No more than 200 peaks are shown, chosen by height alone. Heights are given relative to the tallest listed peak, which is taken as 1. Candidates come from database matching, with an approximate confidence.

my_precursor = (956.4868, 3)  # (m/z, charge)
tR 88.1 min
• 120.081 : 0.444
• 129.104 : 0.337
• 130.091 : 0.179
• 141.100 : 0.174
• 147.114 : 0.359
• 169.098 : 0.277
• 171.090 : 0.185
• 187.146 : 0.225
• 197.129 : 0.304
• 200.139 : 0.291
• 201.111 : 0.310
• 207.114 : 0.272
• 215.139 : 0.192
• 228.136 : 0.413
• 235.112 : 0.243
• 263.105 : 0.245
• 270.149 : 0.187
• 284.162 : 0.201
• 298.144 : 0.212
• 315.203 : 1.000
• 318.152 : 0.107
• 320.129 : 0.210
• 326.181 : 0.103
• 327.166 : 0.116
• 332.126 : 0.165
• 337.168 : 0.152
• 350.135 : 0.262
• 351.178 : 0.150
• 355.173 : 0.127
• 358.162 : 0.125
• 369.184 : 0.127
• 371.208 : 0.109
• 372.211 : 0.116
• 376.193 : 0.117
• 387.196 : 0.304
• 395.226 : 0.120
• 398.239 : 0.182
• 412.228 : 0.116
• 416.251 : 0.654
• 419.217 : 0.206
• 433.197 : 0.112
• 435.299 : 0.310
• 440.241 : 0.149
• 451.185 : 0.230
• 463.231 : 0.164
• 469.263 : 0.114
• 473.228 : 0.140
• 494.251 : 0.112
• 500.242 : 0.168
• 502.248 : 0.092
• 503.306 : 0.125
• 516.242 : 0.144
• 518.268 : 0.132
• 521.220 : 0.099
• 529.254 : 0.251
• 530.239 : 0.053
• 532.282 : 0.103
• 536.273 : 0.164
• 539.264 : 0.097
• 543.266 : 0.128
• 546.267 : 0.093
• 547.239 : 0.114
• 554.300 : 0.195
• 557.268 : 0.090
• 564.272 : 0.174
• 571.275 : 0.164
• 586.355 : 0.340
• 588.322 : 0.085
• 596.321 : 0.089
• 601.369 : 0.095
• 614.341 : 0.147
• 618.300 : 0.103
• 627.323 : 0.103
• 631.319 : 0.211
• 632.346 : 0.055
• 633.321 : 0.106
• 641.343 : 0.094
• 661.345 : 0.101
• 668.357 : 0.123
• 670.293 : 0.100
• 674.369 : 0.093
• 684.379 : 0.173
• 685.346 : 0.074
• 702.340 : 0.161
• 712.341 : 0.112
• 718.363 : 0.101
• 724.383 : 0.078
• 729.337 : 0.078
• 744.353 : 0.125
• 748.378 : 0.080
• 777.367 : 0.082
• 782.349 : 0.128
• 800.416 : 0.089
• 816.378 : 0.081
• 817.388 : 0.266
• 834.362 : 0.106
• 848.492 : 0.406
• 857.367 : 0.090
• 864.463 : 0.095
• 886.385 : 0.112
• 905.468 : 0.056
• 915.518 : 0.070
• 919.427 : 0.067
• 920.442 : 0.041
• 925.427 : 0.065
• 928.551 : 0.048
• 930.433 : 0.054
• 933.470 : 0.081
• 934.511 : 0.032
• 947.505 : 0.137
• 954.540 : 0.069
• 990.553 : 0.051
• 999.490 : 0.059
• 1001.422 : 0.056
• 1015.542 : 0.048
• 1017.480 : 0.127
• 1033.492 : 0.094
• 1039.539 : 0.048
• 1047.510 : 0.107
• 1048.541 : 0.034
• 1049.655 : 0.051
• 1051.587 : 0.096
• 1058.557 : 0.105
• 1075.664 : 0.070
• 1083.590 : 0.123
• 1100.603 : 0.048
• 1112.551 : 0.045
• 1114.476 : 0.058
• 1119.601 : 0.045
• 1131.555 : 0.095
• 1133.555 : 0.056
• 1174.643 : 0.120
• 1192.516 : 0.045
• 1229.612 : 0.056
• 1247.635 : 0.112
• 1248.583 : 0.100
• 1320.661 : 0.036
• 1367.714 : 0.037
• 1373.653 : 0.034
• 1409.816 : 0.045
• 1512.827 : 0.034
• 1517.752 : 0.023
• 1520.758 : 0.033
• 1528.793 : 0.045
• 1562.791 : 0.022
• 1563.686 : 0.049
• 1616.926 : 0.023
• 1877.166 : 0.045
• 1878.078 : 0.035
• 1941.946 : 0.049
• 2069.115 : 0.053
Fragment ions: 147.114 -> y1, 315.203 -> y3, 416.251 -> y4, 586.355 -> y6, 947.505 -> y9, 1174.643 -> y11, 215.139 -> b2, 564.272 -> b5, 748.378 -> b7, 1247.635 -> b12, 129.104 -> y1-H2O, 200.139 -> y2-H2O, 398.239 -> y4-H2O, 1058.557 -> y10-NH3, 197.129 -> b2-H2O, 284.162 -> b3-H2O, 546.267 -> b5-H2O, 1229.612 -> b12-H2O, 1563.686 -> b15-NH3, 782.349 -> b15-NH3++, 187.146 -> a2, 536.273 -> a5, 332.126 -> internal-AEM, 350.135 -> internal-SFD, 451.185 -> internal-TSFD, 120.081 -> imm(F)
Suggested sequence: LTSFDIAKGNAEMDSLVQVFDGITPAK (0.90)
Modifications: none
Formula: C127H203N31O42S
Mass error: -1.3 ppm
Matched intensity: 31%
Protein match: Phosphoenolpyruvate carboxylase (ppc, P12880)
Location: 37-63
Neutral mass: 2866.439 Da

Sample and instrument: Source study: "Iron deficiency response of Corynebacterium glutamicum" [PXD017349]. Sample species: Corynebacterium glutamicum ATCC 13032. Experimental condition: strain: ATCC 13032; genotype: wild type; material: cells; medium: glucose minimal medium; time: late exponential phase; treatment: regular iron; dose: 36 µM iron. The enzyme used for digestion was trypsin. Instrument of acquisition: TripleTOF 6600.